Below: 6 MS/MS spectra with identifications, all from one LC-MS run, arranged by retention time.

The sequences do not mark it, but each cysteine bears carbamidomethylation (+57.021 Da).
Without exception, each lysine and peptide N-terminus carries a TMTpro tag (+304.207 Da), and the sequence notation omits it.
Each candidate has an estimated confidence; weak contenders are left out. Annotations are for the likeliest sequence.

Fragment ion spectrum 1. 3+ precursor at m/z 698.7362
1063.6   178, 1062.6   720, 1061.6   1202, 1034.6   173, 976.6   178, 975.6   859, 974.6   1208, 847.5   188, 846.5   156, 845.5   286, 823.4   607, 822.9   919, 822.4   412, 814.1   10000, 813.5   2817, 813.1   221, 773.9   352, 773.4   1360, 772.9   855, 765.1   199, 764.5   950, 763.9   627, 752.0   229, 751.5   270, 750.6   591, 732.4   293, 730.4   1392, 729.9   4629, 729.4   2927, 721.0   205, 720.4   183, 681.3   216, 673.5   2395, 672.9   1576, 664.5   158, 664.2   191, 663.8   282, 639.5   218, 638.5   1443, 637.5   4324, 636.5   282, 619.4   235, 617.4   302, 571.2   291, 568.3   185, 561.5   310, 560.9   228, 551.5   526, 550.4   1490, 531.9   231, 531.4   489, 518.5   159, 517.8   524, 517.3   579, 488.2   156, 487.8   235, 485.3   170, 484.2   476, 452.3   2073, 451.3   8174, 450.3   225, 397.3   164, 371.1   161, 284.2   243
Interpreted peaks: y1 = 451.3; y2 = 550.4; y3 = 637.5; y4 = 750.6; y7++ = 517.3; y8++ = 560.9; b4 = 617.4; b5 = 732.4; b6 = 845.5; b7 = 974.6; b7++ = 487.8; b8 = 1061.6; b8++ = 531.4; b11++ = 672.9; b12++ = 729.4; b13++ = 772.9; b14++ = 822.9; y3-H2O = 619.4; b14-H2O++ = 813.5; y1 13C = 452.3; y2 13C = 551.5; y3 13C = 638.5; y4 13C = 751.5; b6 13C = 846.5; b7 13C = 975.6; b8 13C = 1062.6
ID: GGVVDLESPDAISVK (confidence 0.99)
Formula: C80[13C]14H158N18[15N]4O30
Precursor error: +0.1 ppm
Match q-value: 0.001
Protein's organism: Streptomyces formicae

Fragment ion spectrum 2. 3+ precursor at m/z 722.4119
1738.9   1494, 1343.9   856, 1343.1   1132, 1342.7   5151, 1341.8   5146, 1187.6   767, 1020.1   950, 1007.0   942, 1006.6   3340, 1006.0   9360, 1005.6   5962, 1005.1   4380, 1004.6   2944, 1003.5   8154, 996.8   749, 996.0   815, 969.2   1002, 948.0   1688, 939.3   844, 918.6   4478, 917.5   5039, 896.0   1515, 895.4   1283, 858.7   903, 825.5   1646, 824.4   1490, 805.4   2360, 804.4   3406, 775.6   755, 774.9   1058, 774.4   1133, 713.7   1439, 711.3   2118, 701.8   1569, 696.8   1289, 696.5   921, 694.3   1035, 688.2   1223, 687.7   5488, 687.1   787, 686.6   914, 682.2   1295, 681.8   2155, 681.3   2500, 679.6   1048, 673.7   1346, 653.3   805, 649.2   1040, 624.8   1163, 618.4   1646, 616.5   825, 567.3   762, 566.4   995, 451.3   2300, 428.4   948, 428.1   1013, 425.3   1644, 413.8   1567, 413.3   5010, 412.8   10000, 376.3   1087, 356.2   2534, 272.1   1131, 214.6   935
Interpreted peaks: y2 = 272.1; y3 = 428.4; y3++ = 214.6; y6 = 711.3; y6++ = 356.2; y7 = 824.4; y7++ = 412.8; y11++ = 624.8; y12++ = 681.3; y14++ = 774.4; y16++ = 895.4; b1 = 376.3; b3 = 618.4; b5 = 804.4; b6 = 917.5; b10 = 1341.8; b16++ = 996.0; y6-NH3 = 694.3; b10 13C = 1342.7
ID: ALEGELPVLDLPADRPR (confidence 0.99)
Formula: C90[13C]7H162N24[15N]2O29
Precursor error: -1.7 ppm
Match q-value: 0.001
Protein's organism: Streptomyces formicae

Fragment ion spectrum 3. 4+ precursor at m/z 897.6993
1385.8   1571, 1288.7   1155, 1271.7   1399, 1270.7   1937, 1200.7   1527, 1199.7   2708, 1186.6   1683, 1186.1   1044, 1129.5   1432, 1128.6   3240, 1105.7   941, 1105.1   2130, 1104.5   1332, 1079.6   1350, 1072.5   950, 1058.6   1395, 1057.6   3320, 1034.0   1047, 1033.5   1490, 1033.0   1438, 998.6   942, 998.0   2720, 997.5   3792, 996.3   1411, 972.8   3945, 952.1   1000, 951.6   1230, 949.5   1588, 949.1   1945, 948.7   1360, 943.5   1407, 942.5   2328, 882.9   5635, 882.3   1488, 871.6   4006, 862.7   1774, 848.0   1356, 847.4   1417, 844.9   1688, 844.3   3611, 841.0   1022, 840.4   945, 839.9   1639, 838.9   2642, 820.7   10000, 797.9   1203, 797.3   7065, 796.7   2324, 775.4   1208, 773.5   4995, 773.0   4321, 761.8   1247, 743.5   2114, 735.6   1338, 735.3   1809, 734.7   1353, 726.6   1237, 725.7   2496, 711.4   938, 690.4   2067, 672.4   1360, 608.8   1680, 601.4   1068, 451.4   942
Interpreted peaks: y5 = 601.4; y6 = 672.4; y7 = 743.5; y8 = 871.6; y9 = 942.5; y10 = 1057.6; y11 = 1128.6; y12 = 1199.7; y13 = 1270.7; y14 = 1385.8; y15++ = 761.8; y16++ = 797.3; y22++ = 1104.5; b7 = 1079.6; b8++ = 608.8; b9++ = 690.4; b11++ = 775.4; b15++ = 997.5; b16++ = 1033.0; b18+++ = 773.5; b20+++ = 820.7; b21+++ = 844.3; b22+++ = 882.9; b25+++ = 972.8; y9 13C = 943.5; y10 13C = 1058.6; y11 13C = 1129.5; y12 13C = 1200.7; y13 13C = 1271.7
ID: TLTDLCAHYAVELSDAHDAAADAQAALDVVR with an M+1 precursor (confidence 0.99)
Formula: C147[13C]7H245N41[15N]2O53S
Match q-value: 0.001
Protein's organism: Streptomyces formicae

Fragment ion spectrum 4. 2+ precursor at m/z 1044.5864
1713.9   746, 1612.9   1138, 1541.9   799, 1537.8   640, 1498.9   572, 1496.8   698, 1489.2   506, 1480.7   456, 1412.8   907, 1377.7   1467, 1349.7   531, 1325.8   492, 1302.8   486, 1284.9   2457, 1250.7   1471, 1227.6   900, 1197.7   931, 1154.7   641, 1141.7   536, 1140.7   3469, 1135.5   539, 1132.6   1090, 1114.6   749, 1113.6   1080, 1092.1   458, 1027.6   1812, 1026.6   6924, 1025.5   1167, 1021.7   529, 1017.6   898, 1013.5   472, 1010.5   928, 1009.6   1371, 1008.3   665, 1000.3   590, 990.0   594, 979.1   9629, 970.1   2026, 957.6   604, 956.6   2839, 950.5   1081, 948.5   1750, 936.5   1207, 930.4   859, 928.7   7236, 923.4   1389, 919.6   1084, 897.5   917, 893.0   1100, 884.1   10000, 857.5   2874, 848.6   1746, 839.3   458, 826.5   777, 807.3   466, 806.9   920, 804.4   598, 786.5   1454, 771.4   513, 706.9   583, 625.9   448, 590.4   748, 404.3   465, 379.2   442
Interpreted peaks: y9 = 804.4; y11 = 948.5; y13 = 1132.6; y15 = 1302.8; y17 = 1498.9; b1 = 404.3; b3 = 590.4; b5 = 786.5; b6 = 857.5; b7 = 956.6; b9 = 1140.7; b10 = 1197.7; b11 = 1284.9; b13 = 1412.8; b14 = 1541.9; b15 = 1612.9; b16 = 1713.9; y11-H2O = 930.4; y17-H2O = 1480.7; b8-H2O = 1009.6; a7 = 928.7; b7 13C = 957.6; b8-H2O 13C = 1010.5; b9 13C = 1141.7
ID: VGEPVAVALGSGAEATAATL (confidence 0.90)
Formula: C85[13C]7H155N21[15N]2O31
Precursor error: +7.1 ppm
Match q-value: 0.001
Protein's organism: Streptomyces formicae

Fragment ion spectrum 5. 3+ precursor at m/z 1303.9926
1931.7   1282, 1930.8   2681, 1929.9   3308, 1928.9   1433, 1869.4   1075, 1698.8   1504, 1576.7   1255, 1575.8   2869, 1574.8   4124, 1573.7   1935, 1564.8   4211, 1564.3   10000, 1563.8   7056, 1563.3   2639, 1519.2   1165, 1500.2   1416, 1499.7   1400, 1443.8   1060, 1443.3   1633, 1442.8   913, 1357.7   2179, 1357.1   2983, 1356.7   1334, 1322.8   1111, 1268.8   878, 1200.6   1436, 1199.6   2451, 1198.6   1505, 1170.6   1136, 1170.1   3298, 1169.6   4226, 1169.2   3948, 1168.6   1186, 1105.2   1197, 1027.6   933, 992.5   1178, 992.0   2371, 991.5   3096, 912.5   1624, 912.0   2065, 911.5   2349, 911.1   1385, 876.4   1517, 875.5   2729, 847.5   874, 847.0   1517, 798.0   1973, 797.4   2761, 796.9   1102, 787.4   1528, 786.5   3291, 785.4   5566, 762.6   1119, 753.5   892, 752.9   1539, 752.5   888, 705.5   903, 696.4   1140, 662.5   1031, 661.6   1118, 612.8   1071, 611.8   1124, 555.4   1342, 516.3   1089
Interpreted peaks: y4 = 516.3; y7 = 785.4; y11 = 1198.6; y14 = 1573.7; y17 = 1928.9; b5 = 762.6; b6 = 875.5; b8++ = 555.4; b9++ = 611.8; b10++ = 661.6; b13++ = 797.4; b15++ = 911.1; b16++ = 991.5; b19++ = 1168.6; b22++ = 1356.7; b26++ = 1563.3; a6 = 847.5; y7 13C = 786.5; b6 13C = 876.4
ID: ELGSALPHLVSLAVECPEEPYDGDLQPGDVELR with an M+1 precursor (confidence 0.85) / another sequence or form (confidence 0.15)
Formula: C165[13C]7H271N41[15N]2O58S
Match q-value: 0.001
Protein's organism: Streptomyces formicae

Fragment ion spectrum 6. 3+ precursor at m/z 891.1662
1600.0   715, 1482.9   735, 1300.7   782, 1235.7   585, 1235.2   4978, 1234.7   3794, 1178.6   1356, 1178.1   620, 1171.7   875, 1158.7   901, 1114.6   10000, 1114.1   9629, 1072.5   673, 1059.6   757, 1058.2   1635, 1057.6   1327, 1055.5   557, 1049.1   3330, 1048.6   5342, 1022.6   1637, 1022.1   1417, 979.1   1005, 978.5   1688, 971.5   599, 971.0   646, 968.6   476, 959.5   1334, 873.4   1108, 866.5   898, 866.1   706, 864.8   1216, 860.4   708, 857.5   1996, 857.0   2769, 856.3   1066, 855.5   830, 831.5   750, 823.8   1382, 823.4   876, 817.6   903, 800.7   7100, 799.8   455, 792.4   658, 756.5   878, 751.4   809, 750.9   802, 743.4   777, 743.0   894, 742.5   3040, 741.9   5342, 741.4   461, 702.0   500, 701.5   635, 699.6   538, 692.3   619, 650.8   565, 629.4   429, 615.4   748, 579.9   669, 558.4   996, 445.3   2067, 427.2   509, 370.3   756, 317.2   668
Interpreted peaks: y3 = 317.2; y4 = 445.3; y5 = 558.4; y6 = 629.4; y8 = 831.5; y9 = 959.5; y10 = 1072.5; y11 = 1171.7; b8 = 1059.6; b9 = 1158.7; b11 = 1300.7; b12++ = 701.5; b13++ = 750.9; b14 = 1600.0; b14++ = 800.7; b15++ = 857.0; b17++ = 978.5; b18++ = 1022.1; b19++ = 1057.6; b20++ = 1114.1; b21++ = 1178.6; b22++ = 1234.7; y4-H2O = 427.2; y10-NH3 = 1055.5; b12-H2O++ = 692.3; b13-H2O = 1482.9; b13-H2O++ = 741.9; b19-H2O++ = 1048.6
ID: VEVAGDAIVAATVVLQDSAIQLQG (confidence 0.90)
Formula: C111[13C]7H200N28[15N]2O39
Precursor error: +0.1 ppm
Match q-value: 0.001
Protein's organism: Streptomyces formicae

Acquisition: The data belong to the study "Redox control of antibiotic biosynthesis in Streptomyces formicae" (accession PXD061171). This sample is of Streptomyces formicae origin. Recorded for this sample: material: whole-cell biomass; medium: SFM agar; time: 5 days growth. The protease used was trypsin. Run on Orbitrap Eclipse, fragmented with CID. Fragment tolerance: 0.5 m/z.